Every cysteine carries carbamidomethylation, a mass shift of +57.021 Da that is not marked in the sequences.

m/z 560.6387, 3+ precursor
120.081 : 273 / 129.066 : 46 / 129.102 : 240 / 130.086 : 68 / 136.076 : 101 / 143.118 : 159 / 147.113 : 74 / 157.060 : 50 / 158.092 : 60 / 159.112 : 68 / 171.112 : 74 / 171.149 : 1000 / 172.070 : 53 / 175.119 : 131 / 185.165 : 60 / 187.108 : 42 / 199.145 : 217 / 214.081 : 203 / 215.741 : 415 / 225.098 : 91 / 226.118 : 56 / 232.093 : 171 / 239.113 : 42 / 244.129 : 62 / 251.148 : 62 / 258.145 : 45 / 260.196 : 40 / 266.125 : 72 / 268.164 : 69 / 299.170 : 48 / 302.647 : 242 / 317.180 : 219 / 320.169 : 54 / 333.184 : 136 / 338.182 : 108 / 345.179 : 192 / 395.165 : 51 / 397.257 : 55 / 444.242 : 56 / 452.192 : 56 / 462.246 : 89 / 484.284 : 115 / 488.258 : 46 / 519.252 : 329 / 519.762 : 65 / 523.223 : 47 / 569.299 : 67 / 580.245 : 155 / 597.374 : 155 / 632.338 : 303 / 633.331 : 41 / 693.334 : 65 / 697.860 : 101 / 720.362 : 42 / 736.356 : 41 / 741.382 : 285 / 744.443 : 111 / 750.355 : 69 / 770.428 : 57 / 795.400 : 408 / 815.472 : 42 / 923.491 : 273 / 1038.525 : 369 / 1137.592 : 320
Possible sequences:
1) VVSSGIVDKYIGESAR	confident, 99%
Elemental formula: C73H122N20O25; Mass error: +3.1 ppm; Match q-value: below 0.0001; Source protein: 26s protease regulatory subunit s10b (EmuJ_000440700, A0A068XY68); Species: Echinococcus multilocularis; Precursor neutral mass: 1678.894 Da; Residues the ladder does not order: S4-I6, G12-E13, S14-A15
Fragment assignments: y1 = 175.119; y3 = 333.184; y5 = 519.252; y6 = 632.338; y7 = 795.400; y8 = 923.491; y8^2 = 462.246; y9 = 1038.525; y9^2 = 519.762; y10 = 1137.592; y10^2 = 569.299; y13^2 = 697.860; y14^2 = 741.382; b2 = 199.145; y1-NH3 = 158.092; b3-H2O = 268.164; a2 = 171.149; internal GI-CO = 143.118; internal VS-CO = 159.112; internal GI = 171.112; internal VS = 187.108; internal SSG-H2O = 214.081; internal SSG = 232.093; internal DK = 244.129; internal SGI = 258.145; internal SSGI = 345.179; Imm-Y = 136.076

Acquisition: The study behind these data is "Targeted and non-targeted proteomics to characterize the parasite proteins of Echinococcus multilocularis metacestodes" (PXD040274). The sample was taken from Echinococcus multilocularis. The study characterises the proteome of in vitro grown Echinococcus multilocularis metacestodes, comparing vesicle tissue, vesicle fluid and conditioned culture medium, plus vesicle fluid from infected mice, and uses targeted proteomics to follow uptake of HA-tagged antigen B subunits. Sample conditions: material: metacestode vesicle tissue; method: nanoLC C18, Q Exactive, data-dependent label-free. The proteins underwent trypsin digestion. Precursor fragmentation: HCD.